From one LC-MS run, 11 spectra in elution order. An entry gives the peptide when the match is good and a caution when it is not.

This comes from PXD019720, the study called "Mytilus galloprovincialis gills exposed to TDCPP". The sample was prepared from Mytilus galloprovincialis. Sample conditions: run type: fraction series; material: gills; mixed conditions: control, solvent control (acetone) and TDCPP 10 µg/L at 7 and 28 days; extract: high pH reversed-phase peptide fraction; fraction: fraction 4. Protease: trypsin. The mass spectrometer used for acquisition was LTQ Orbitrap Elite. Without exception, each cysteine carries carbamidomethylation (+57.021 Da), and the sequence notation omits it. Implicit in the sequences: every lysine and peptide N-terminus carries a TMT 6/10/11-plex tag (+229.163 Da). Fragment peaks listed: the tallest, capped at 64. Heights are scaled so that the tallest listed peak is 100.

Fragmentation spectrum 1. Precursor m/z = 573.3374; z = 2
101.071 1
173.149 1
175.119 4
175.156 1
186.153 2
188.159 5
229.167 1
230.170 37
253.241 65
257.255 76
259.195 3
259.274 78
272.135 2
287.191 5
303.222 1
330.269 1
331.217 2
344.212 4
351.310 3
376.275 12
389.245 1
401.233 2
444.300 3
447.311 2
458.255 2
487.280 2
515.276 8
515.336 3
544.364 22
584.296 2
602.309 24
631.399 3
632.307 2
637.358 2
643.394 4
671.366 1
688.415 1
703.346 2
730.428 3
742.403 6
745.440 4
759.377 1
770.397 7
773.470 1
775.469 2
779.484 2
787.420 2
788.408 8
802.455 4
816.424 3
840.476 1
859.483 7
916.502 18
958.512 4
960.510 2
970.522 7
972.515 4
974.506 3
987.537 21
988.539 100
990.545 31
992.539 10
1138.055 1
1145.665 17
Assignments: nothing assigned
Possible peptides: unidentified

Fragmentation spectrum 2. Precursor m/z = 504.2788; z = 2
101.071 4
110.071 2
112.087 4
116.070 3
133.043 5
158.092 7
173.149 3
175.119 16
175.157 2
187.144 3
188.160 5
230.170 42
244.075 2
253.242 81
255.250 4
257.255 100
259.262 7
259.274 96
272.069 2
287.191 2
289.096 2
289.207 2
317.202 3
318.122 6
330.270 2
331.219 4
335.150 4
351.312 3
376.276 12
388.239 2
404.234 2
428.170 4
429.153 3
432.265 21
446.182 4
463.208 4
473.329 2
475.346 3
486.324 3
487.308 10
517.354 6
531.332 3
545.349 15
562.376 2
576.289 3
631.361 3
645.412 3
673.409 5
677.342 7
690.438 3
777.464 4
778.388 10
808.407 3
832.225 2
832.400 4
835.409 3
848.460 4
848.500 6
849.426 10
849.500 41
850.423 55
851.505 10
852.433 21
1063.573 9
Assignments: nothing assigned
Possible peptides: unknown

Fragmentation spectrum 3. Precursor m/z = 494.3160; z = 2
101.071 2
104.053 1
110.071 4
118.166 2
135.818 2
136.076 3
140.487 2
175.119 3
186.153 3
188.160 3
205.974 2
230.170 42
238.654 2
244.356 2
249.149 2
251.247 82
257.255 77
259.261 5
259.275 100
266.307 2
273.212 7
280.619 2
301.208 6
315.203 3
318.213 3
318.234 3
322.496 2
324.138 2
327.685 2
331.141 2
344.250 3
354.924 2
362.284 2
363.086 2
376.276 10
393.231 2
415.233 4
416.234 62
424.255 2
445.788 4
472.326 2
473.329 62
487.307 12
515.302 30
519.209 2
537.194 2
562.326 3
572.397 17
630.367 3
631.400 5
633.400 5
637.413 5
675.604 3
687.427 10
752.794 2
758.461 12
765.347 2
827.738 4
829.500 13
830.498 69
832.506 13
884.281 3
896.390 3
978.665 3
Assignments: nothing assigned
Possible peptides: no reliable match

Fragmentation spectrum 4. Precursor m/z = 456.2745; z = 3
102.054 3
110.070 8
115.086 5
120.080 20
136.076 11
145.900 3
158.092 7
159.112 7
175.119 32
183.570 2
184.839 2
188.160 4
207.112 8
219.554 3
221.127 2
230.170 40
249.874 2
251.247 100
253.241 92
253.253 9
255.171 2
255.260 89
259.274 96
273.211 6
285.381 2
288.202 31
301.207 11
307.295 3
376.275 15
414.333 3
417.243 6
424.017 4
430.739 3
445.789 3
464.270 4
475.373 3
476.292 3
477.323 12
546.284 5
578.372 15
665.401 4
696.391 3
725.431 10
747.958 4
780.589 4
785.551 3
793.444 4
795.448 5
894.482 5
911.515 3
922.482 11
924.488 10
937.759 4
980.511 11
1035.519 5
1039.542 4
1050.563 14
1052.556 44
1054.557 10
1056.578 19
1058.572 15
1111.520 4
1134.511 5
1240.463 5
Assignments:
mz,ion
102.054,imm E
136.076,imm Y
158.092,y1-NH3
175.119,y1
230.170,whole tag
273.211,a1
288.202,y2
301.207,b1
417.243,y3
464.270,b2
546.284,y4
Possible peptides:
1. AYKEELR (probable)
Modified residues: only the fixed ones | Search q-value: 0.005

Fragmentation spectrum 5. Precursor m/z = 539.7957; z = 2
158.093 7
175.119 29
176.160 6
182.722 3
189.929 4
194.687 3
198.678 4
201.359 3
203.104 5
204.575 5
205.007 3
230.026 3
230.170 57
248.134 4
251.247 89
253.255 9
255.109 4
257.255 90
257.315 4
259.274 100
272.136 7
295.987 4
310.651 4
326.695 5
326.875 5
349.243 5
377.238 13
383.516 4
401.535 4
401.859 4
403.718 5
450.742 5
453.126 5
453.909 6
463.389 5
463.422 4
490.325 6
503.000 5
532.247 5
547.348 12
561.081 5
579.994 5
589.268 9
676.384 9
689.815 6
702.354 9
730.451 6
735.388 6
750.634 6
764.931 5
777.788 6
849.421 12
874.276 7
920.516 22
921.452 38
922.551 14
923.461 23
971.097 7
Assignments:
mz,ion
158.093,y1-NH3
175.119,y1
230.170,whole tag
272.136,y2-NH3
349.243,a1
377.238,b1
490.325,b2
532.247,y4
547.348,b3
589.268,y5
676.384,b4
702.354,y6
Possible peptides:
1. FLGENNR (favoured)

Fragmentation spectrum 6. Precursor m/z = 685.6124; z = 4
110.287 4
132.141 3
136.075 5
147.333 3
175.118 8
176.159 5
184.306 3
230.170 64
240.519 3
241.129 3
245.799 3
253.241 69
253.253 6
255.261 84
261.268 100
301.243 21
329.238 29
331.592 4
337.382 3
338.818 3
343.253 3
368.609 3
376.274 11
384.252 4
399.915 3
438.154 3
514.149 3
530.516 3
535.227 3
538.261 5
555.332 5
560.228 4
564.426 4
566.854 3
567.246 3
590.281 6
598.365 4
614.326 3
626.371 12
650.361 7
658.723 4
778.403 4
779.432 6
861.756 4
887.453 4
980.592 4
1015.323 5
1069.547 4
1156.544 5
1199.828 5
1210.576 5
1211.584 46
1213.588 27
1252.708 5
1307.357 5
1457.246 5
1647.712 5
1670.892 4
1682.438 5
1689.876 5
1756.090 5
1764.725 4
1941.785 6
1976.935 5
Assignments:
mz,ion
230.170,whole tag
301.243,a1
329.238,b1
376.274,y1
555.332,b3
626.371,b4
980.592,y4
Possible peptides:
1. VPEATRDEMETAAESCKK (probable)
Modified residues: only the fixed ones | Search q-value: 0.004

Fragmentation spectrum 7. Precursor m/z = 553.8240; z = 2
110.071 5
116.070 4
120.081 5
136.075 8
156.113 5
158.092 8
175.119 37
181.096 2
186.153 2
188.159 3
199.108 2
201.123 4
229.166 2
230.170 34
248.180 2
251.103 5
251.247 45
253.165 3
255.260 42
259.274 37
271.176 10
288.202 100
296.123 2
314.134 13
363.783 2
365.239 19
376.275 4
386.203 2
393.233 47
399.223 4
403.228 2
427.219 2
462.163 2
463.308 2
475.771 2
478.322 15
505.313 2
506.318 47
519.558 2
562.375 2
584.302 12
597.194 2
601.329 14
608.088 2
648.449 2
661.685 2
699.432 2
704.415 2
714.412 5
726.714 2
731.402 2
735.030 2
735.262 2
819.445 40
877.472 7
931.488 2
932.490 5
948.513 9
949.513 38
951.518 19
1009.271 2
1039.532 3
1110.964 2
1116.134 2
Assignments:
mz,ion
136.075,imm Y
158.092,y1-NH3
175.119,y1
181.096,PT-H2O internal
199.108,PT internal
230.170,whole tag
271.176,y2-NH3
288.202,y2
296.123,PTD-H2O internal
314.134,PTD internal
365.239,a1
386.203,y3-NH3
393.233,b1
403.228,y3
427.219,IPTD internal
478.322,a2
506.318,b2
584.302,y5-NH3
601.329,y5
704.415,b4
714.412,y6
819.445,b5
Possible peptides:
1. YIPTDLR (uncertain)
2. YLPTDIR (outside chance)

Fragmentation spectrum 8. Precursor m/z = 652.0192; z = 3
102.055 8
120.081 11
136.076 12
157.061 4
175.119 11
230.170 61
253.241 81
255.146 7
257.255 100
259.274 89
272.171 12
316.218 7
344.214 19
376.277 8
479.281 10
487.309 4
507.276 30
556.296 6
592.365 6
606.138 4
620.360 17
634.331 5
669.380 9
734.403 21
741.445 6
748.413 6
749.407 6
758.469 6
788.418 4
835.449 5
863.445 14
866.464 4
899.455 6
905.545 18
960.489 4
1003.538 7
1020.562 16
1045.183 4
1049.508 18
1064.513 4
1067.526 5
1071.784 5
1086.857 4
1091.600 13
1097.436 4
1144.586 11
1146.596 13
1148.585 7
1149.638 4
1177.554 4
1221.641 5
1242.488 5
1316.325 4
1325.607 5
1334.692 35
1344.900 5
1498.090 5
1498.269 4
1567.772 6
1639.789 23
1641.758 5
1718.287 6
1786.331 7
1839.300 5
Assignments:
mz,ion
102.055,imm E
120.081,imm F
136.076,imm Y
175.119,y1
230.170,whole tag
255.146,y2-NH3
272.171,y2
316.218,a1
344.214,b1
479.281,a2
507.276,b2
592.365,a3
620.360,b3
734.403,b4
741.445,y4-NH3
749.407,DFEK internal
758.469,y4
835.449,a5
863.445,b5
905.545,y5
1003.538,y6-NH3
1020.562,y6
1049.508,b7
1091.600,y7
1325.607,b9
1334.692,y9
Possible peptides:
1. NYINEADFEKPR (secure)
Modified residues: only the fixed ones | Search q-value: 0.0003

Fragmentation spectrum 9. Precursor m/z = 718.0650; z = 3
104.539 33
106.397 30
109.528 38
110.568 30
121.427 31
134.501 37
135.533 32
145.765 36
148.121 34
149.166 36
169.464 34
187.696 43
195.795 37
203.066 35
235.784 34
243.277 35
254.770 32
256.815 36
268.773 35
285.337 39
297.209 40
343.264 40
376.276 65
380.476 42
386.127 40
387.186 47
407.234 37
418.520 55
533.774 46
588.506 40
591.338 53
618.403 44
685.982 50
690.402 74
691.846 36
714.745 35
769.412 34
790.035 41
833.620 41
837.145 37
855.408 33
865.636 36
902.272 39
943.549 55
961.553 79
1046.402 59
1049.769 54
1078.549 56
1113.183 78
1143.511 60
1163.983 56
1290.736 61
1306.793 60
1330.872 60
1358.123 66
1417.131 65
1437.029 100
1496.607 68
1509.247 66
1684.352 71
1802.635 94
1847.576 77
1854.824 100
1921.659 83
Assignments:
mz,ion
376.276,y1
591.338,b3
618.403,y3
690.402,b4
943.549,b7-H2O
961.553,b7
1078.549,y7
Possible peptides:
1. VFDVIASISDEEIEK (favoured)

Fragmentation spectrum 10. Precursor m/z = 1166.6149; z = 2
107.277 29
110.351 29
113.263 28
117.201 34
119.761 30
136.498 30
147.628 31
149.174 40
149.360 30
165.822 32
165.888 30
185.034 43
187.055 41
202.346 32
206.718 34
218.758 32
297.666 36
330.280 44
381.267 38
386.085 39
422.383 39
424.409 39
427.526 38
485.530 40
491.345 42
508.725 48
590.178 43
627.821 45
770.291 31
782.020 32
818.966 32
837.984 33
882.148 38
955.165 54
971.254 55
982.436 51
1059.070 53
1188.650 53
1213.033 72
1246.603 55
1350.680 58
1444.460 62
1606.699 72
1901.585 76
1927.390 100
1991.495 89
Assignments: nothing assigned
Possible peptides: not identified

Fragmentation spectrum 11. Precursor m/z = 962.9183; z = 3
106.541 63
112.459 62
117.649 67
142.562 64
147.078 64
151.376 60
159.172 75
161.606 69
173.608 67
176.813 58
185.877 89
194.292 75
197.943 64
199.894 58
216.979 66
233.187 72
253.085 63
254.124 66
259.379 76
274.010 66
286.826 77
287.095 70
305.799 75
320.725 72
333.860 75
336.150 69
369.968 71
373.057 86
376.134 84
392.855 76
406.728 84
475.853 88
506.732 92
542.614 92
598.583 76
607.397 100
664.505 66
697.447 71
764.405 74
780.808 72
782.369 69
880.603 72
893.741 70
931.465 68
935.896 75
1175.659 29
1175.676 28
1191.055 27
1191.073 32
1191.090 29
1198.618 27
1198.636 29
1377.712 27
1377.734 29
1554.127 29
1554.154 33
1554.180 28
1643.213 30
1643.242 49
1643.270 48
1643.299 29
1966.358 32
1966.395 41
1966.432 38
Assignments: nothing assigned
Possible peptides: unknown